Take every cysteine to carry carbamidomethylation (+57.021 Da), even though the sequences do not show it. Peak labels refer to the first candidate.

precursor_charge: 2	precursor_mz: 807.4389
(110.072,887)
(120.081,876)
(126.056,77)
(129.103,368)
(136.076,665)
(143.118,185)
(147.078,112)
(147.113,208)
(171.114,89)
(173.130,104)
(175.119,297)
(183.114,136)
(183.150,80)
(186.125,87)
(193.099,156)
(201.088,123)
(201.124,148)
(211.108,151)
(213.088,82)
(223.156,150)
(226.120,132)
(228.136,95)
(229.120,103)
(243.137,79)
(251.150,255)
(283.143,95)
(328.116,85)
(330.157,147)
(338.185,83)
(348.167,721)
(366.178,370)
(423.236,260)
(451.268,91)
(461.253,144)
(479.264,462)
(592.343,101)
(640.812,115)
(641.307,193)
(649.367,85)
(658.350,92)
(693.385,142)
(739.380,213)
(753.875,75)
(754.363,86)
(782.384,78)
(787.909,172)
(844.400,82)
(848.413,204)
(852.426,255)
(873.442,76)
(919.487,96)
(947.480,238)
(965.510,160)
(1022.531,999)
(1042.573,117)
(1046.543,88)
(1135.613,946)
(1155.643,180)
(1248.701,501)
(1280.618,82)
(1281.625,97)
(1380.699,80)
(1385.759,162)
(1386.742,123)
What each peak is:
175.119 y1 +R
423.236 y3 +FT
852.426 y7
965.510 y8 +I
1022.531 y9 +G
1135.613 y10 +L
1248.701 y11 +L
1385.759 y12 +H
693.385 y12^2
229.120 b2 +(+42.01)-VS
366.178 b3 +H
479.264 b4 +L
592.343 b5 +L
649.367 b6 +G
211.108 b2-18
348.167 b3-18
461.253 b4-18
201.124 a2
338.185 a3
451.268 a4
143.118 internal-LG-28
171.114 internal-LG
223.156 internal-HL-28
228.136 internal-IN
251.150 internal-HL
110.072 immonium H
120.081 immonium F
Candidate peptides:
* (+42.01)-VSHLLGINVTDFTR - 80%
* other - 20%
Measured neutral mass: 1612.863 Da

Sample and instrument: Organism of origin: Homo sapiens. Recorded for this sample: material: integrin adhesion complexes from keratinocytes; time: 72 h culture; extract: DTBP-crosslinked integrin adhesion complex isolation, in-gel trypsin digestion. Proteolytic enzyme: trypsin. Spectra were acquired on Q Exactive HF.